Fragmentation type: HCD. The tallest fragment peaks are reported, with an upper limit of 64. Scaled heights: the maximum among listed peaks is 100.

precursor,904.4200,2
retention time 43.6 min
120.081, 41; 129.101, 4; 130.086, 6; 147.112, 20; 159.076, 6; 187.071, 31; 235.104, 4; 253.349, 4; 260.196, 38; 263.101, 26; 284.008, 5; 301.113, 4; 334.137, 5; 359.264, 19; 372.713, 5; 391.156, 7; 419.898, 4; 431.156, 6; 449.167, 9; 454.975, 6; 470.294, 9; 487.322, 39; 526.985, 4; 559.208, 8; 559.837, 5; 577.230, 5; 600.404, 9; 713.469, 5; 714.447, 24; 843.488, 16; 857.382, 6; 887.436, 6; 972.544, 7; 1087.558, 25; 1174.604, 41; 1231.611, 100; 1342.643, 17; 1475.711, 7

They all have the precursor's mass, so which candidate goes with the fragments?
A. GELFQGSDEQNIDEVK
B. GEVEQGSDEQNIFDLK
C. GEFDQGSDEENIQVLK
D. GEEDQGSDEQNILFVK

Choice C, GEFDQGSDEENIQVLK. The b and y ion matches total 2 for A, 3 for B, 14 for C and 3 for D.

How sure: 0.99
Explained peaks: 120.081: immonium F, 129.101: y1-H2O, 130.086: y1-NH3, 147.112: y1, 159.076: a2, 187.071: b2, 260.196: y2, 263.101: int FD, 301.113: int DQG, 334.137: b3, 359.264: y3, 431.156: b4-H2O, 449.167: b4, 470.294: y4-NH3, 487.322: y4, 559.208: b5-H2O, 577.230: b5, 600.404: y5, 714.447: y6, 843.488: y7, 1087.558: y9, 1174.604: y10, 1231.611: y11, 1342.643: y12-NH3